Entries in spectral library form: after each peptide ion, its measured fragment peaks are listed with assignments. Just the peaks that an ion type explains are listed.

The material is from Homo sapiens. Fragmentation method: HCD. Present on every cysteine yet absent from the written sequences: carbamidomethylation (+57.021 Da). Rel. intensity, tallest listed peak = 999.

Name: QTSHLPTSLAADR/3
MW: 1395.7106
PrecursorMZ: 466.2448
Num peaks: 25
157.133 217 int LA-CO
173.129 67 int SL-CO
175.119 158 y1
185.128 174 int LA
201.124 62 int SL
216.613 70 y4^2
290.146 59 y2
361.183 410 y3
374.194 76 b7-H2O^2
415.722 393 y8^2
417.709 75 b8-H2O^2
432.220 999 y4
436.195 150 b4-H2O
437.181 92 b4-NH3
460.242 308 precursor-H2O^3
545.304 201 y5
549.278 168 b5-H2O
550.263 252 b5-NH3
567.289 129 b5
632.342 333 y6
733.385 110 y7
830.438 197 y8
834.409 75 b8-H2O
835.400 120 b8-NH3
852.423 62 b8
Confidence: 99%

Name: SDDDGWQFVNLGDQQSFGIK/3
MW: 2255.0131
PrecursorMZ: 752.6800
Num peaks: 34
120.081 298 imm. F
129.103 92 y1-H2O
130.087 144 y1-NH3
147.113 303 y1
159.092 154 imm. W
175.072 72 a2
200.140 244 int NL-CO
203.067 145 b2
214.119 124 int VN
219.150 135 int FV-CO
228.135 152 int NL
247.145 70 int FV
317.219 259 y3
318.094 75 b3
361.188 175 int FVN
433.123 103 b4
464.287 156 y4
474.274 74 int FVNL
551.320 331 y5
648.230 74 a6
658.215 107 b6-H2O
662.356 81 y6-NH3
676.223 177 b6
679.379 200 y6
790.415 139 y7-NH3
804.281 166 b7
807.440 211 y7
922.466 231 y8
933.343 75 b8-H2O
951.350 139 b8
979.486 999 y9
1092.568 149 y10
1164.466 89 b10
1206.610 188 y11
Confidence: 99%